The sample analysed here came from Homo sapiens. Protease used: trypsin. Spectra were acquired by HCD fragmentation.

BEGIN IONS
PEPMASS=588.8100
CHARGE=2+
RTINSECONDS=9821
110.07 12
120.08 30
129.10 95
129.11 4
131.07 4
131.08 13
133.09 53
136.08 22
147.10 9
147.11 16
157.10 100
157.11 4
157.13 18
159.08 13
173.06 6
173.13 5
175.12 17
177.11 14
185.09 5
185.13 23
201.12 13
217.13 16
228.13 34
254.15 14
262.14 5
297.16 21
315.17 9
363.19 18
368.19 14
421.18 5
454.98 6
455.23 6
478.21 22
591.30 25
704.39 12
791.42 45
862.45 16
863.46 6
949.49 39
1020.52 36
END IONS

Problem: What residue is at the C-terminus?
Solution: The residue is lysine (K).

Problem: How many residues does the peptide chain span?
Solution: Length: 11 residues.

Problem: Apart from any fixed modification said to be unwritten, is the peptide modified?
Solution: Yes, this peptide has carbamylation on the N-terminus.

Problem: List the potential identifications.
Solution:
* (carb)-LASASLLDTDK: 99%

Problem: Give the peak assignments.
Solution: 129.10 -> a1, 131.08 -> AS-CO internal, 147.11 -> y1, 157.10 -> b1, 159.08 -> AS internal, 173.13 -> SL-CO internal, 201.12 -> SL internal, 228.13 -> b2, 262.14 -> y2, 297.16 -> b3-H2O, 315.17 -> b3, 363.19 -> y3, 368.19 -> b4-H2O, 455.23 -> b5-H2O, 478.21 -> y4, 591.30 -> y5, 704.39 -> y6, 791.42 -> y7, 862.45 -> y8, 949.49 -> y9, 1020.52 -> y10

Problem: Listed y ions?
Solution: y1, y2, y3, y4, y5, y6, y7, y8, y9 and y10.

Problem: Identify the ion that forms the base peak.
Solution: m/z 157.10, ion b1, the first residue (L), charge 1+.